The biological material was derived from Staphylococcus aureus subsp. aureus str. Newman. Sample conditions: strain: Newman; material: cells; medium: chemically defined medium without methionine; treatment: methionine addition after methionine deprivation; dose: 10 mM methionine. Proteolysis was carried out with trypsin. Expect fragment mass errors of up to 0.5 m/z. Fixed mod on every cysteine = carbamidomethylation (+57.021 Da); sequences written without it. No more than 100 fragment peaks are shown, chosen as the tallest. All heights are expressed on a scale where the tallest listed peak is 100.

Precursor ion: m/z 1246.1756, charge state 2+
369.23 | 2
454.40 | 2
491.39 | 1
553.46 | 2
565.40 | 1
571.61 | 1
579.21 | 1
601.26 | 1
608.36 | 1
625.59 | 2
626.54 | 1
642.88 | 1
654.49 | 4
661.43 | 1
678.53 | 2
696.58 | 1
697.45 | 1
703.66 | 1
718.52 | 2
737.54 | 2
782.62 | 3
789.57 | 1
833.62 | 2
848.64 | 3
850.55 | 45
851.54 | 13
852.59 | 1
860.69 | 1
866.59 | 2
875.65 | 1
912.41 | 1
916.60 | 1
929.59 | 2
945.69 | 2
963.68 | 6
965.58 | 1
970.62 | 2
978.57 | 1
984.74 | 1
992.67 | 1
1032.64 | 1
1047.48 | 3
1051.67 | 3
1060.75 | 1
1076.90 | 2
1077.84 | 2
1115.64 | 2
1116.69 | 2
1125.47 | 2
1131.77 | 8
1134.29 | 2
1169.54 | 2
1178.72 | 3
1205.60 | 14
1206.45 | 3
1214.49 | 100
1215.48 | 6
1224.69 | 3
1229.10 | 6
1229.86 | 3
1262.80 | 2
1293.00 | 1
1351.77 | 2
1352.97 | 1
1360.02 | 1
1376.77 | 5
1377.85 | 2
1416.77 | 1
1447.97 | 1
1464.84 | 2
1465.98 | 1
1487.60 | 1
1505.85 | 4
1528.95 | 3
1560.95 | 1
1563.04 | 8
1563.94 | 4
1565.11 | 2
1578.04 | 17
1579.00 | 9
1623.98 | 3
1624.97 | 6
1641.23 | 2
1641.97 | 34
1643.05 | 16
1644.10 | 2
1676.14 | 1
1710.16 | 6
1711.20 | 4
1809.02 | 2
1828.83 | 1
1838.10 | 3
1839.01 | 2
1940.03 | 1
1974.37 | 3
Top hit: K(+8.01)IGM(+15.99)TQVFGENGELIPVTVVEAK(+8.01)
Probability correct: 0.99
Formula: C98[13C]12H183N23[15N]4O35S
Bond coverage: 10 of 22
Measured neutral mass: 2490.337 Da
Order not fixed by the main ion series: K1-Q6, E13-L14, P16-V17, T18-K23
Peak annotations:
y6	654.49
y8	850.55
y9	963.68
y11	1205.60
y12	1262.80
y13	1376.77
y14	1505.85
y15	1563.04
y16	1710.16
y17	1809.02
b7	782.62
b10	1115.64
b14	1528.95
b15	1641.97
b17	1838.10
y9-H2O	945.69
b15-H2O	1623.98
b15-NH3	1624.97
y8 isotope	851.54
b10 isotope	1116.69
y11 isotope	1206.45
y13 isotope	1377.85
y15 isotope	1563.94
b15 isotope	1643.05
y16 isotope	1711.20
b17 isotope	1839.01